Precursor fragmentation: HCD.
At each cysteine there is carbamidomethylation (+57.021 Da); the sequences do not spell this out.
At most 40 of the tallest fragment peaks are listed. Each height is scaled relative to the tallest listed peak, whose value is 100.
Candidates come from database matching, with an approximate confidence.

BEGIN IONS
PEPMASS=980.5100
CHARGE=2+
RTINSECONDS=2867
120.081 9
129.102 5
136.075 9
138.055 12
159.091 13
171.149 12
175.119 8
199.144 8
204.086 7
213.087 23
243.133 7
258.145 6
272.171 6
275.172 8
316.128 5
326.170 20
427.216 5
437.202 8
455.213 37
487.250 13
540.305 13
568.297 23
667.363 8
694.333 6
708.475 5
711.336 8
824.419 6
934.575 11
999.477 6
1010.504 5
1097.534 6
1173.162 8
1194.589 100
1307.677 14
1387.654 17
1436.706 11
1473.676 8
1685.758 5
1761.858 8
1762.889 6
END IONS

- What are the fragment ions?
  1194.589 [y10]; 455.213 [int. PDLE]; 213.087 [int. PD]; 568.297 [int. PDLEL]; 326.170 [int. PDL]; 1307.677 [y11]; 159.091 [Imm-W]; 171.149 [a2]; 1436.706 [y12]; 136.075 [Imm-Y]; 175.119 [y1]; 711.336 [y6]; 1761.858 [y15]; 199.144 [b2]; 243.133 [int. LE]; 824.419 [y7]; 1097.534 [y9]; 1010.504 [y8]; 427.216 [int. ELPS]

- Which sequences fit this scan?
  - VVPDLELPSWLTTGNYR (prob. 99%)

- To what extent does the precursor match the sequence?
  That is an error of -2.4 ppm, since the calculated m/z is 980.5124.

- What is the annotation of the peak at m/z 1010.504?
  The peak at m/z 1010.504 belongs to y8, i.e. the last 8 residues (WLTTGNYR), charge 1+.